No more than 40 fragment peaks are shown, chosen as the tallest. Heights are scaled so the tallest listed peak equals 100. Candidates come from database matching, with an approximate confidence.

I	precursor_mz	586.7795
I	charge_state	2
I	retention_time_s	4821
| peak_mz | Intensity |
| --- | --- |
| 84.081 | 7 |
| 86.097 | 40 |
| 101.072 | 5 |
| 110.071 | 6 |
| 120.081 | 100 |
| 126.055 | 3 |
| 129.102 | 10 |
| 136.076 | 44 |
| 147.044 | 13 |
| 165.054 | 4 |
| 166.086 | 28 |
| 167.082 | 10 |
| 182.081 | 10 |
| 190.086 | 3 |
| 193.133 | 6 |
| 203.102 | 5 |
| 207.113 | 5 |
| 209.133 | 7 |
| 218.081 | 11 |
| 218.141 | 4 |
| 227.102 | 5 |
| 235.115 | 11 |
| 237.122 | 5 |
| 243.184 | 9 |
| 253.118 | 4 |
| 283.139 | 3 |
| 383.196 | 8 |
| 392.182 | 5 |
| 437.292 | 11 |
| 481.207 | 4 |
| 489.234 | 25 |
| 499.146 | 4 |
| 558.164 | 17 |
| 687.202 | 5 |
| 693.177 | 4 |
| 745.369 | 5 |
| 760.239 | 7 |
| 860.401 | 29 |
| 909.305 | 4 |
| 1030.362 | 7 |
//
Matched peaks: 101.072 (Imm-Q) | 120.081 (Imm-F) | 166.086 (y1) | 745.369 (b6) | 860.401 (b7)
Leading candidate: AQRNFQDFF, probability 0.90
PTMs: none | Formula: C54H73N15O15 | Calculated monoisotopic mass: 1171.5411 Da | Precursor mass error: +2.9 ppm | Matched intensity: 34% | From protein: Folliculin-interacting protein 2 (FNIP2, Q9P278) | Protein positions: 325-333 | Protein's organism: Homo sapiens | Residues whose order the peaks leave open: A1-Q6

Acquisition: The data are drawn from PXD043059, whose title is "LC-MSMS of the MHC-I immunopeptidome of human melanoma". Organism of origin: Homo sapiens. Experimental condition: extract: MHC class I immunoprecipitated peptides. Sample preparation did not include digestion with a protease. Recorded on orbitrap.